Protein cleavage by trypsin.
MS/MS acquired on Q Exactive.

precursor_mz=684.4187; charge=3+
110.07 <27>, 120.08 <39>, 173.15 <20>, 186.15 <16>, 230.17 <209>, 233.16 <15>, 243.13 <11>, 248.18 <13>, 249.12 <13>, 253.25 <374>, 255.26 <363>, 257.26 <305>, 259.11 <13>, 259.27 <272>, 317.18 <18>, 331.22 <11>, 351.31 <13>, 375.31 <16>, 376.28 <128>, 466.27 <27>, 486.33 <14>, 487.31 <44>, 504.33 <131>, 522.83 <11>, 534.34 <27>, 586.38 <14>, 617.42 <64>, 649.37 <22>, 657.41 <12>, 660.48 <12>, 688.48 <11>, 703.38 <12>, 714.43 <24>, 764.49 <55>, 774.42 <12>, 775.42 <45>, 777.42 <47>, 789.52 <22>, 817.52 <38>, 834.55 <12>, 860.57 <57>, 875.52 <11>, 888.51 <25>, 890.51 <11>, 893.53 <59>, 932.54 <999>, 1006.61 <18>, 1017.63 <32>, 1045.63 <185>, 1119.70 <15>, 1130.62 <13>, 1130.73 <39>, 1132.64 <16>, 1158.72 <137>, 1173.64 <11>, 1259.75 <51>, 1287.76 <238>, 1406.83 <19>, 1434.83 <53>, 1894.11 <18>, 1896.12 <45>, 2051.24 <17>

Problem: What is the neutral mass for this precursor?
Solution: The calculation (m/z − 1.00728) × 3 returns 2050.234 Da.

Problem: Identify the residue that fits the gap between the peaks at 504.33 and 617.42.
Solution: gap=113.09; residue=leucine or isoleucine (L/I); residue mass=113.08

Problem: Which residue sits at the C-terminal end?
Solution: It is lysine (K).

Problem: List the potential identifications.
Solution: [TMT6plex]-TK[TMT6plex]EDIIEFIQK[TMT6plex]
Match probability: 99%

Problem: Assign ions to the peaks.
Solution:
  120.08 Imm-F
  230.17 tag ion
  243.13 internal IE
  331.22 b1
  376.28 y1
  486.33 y2-H2O
  487.31 y2-NH3
  504.33 y2
  617.42 y3
  660.48 a2
  688.48 b2
  764.49 y4
  789.52 a3
  817.52 b3
  875.52 y5-H2O
  893.53 y5
  932.54 b4
  1006.61 y6
  1017.63 a5
  1045.63 b5
  1119.70 y7
  1158.72 b6
  1259.75 a7
  1287.76 b7
  1406.83 a8
  1434.83 b8
  2051.24 p

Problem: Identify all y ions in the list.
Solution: y1, y2, y3, y4, y5, y6 and y7.

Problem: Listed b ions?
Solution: b1, b2, b3, b4, b5, b6, b7 and b8.

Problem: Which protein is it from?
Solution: Protein disulfide-isomerase (KIW84_052612, A0A9D4WP68, Pisum sativum), residues 470 to 480; it is shared, with other genes numbering 2.